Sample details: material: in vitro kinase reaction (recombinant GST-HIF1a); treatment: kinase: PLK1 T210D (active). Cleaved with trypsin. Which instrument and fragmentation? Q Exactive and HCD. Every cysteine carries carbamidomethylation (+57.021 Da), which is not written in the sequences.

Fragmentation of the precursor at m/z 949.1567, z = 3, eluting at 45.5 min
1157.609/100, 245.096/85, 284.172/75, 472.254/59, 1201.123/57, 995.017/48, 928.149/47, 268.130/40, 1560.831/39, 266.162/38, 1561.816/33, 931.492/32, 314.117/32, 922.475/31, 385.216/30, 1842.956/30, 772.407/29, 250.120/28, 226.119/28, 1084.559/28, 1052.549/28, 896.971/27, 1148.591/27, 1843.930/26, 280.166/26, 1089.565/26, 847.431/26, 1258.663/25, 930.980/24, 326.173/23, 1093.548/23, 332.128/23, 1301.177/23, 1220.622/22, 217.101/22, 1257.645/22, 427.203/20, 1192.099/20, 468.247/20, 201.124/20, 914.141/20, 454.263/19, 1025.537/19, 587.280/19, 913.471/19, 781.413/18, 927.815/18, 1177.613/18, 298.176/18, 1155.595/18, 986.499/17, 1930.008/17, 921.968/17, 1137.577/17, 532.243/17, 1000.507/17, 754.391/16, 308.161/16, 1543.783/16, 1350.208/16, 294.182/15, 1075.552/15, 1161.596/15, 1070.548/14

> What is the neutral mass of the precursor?
With 1.00728 as the proton mass, (m/z − 1.00728) × 3 = 2844.448 Da.

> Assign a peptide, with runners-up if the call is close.
- M(+15.99)PSLSPIDKNWPSRPYLFLDSTHK [high, 99%]

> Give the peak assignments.
284.172 is y2; 385.216 is y3; 472.254 is y4; 587.280 is y5; 847.431 is y7; 1220.622 is y10; 1560.831 is y13; 930.980 is y15++; 995.017 is y16++; 1052.549 is y17++; 1157.609 is y19++; 1201.123 is y20++; 1257.645 is y21++; 1301.177 is y22++; 245.096 is b2; 332.128 is b3; 532.243 is b5; 266.162 is y2-H2O; 1543.783 is y13-NH3; 772.407 is y13-NH3++; 1842.956 is y15-H2O; 1843.930 is y15-NH3; 921.968 is y15-H2O++; 922.475 is y15-NH3++; 986.499 is y16-NH3++; 1148.591 is y19-H2O++; 1192.099 is y20-H2O++; 268.130 is b3-CH4SO; 314.117 is b3-H2O; 427.203 is b4-H2O; 468.247 is b5-CH4SO; 1561.816 is b14-CH4SO; 217.101 is a2; 927.815 is p-CH4SO+++; 201.124 is internal SL; 280.166 is internal PSL-H2O; 298.176 is internal PSL; 326.173 is internal PID; 454.263 is internal PIDK; 754.391 is internal PIDKNW; 928.149 is p-CH4SO+++ isotope

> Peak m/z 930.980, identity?
m/z 930.980 = y15++; the last 15 residues (NWPSRPYLFLDSTHK), charge 2+.

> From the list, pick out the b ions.
b2, b3 and b5.

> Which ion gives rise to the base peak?
mz=1157.609; ion=y19++; description=the last 19 residues (PIDKNWPSRPYLFLDSTHK), charge 2+